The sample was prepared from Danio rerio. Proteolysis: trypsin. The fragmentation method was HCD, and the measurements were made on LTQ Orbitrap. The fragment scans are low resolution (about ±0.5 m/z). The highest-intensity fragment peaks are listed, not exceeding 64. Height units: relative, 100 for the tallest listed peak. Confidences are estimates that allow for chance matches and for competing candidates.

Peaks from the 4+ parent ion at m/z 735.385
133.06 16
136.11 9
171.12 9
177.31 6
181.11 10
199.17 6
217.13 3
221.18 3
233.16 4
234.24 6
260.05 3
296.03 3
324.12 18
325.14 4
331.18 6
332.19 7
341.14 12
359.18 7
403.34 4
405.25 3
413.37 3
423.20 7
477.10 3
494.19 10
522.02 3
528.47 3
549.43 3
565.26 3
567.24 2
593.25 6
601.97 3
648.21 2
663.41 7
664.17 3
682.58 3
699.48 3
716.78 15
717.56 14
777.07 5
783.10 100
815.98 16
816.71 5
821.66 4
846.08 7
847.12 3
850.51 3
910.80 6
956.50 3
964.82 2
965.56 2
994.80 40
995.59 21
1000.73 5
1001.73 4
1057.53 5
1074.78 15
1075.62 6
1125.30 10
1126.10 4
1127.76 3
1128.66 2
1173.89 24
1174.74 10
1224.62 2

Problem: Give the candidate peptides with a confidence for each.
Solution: YC[Carbamidomethyl]VAVPTC[Carbamidomethyl]PAELLRPIHEIATEAISK
Estimated confidence: 99%

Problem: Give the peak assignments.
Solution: 783.10 = y21^3; 994.80 = y18^2; 1173.89 = y21^2; 324.12 = b2; 815.98 = b14^2 or y22^3; 1074.78 = y19^2; 716.78 = y19^3; 1125.30 = y20^2; 494.19 = b4; 136.11 = imm. Y; 423.20 = b3; 846.08 = y15^2; 910.80 = y16^2; 593.25 = b5; 234.24 = y2; 217.13 = y2-17; 405.25 = b3-18; 296.03 = a2

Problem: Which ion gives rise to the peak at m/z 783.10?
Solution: m/z 783.10 is assigned as y21^3, that is, the last 21 residues (PTCPAELLRPIHEIATEAISK), charge 3+.

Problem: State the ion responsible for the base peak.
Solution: That's y21^3 at m/z 783.10, in other words the last 21 residues (PTCPAELLRPIHEIATEAISK), charge 3+.

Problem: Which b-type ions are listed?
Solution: b2, b3, b4 and b5.

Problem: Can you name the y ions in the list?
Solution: y2, y15, y16, y18, y19, y20 and y21.